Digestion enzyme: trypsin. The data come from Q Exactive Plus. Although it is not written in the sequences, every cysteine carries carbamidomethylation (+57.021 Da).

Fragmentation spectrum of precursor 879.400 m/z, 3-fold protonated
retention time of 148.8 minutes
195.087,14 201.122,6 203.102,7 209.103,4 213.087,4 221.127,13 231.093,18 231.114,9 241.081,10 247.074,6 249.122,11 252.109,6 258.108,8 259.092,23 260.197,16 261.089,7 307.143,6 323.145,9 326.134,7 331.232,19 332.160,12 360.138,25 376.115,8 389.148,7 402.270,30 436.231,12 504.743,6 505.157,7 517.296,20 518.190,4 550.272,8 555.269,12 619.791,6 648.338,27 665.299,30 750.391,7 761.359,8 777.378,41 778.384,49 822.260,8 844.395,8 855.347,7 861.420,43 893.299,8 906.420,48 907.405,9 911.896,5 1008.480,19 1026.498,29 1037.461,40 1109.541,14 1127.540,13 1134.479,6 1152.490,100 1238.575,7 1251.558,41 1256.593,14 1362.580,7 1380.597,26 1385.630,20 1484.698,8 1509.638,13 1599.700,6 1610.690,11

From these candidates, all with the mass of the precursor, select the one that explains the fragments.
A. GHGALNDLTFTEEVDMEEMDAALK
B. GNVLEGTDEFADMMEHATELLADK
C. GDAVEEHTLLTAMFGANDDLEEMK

GHGALNDLTFTEEVDMEEMDAALK, choice A.

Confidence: secure, 99%
Peak assignments: 195.087 is b2 | 221.127 is internal TF-CO | 231.114 is internal TF-H2O | 241.081 is internal EE-H2O | 247.074 is internal DM | 249.122 is internal TF | 252.109 is b3 | 258.108 is internal DAA | 259.092 is internal EE | 260.197 is y2 | 261.089 is internal ME | 323.145 is b4 | 331.232 is y3 | 360.138 is internal TEE | 376.115 is internal DME | 389.148 is internal MDAA | 402.270 is y4 | 436.231 is b5 | 504.743 is b10-H2O^2+ | 505.157 is internal DMEE | 517.296 is y5 | 550.272 is b6 | 555.269 is b11-H2O^2+ | 619.791 is b12-H2O^2+ | 648.338 is y6 | 665.299 is b7 | 750.391 is a8 | 761.359 is b8-NH3 | 777.378 is y7 | 778.384 is b8 | 861.420 is b9-H2O | 906.420 is y8 | 1008.480 is b10-H2O | 1026.498 is b10 | 1037.461 is y9 | 1109.541 is b11-H2O | 1127.540 is b11 | 1134.479 is y10-H2O | 1152.490 is y10 | 1238.575 is b12-H2O | 1251.558 is y11 | 1256.593 is b12 | 1362.580 is y12-H2O | 1380.597 is y12 | 1385.630 is b13 | 1484.698 is b14 | 1509.638 is y13 | 1610.690 is y14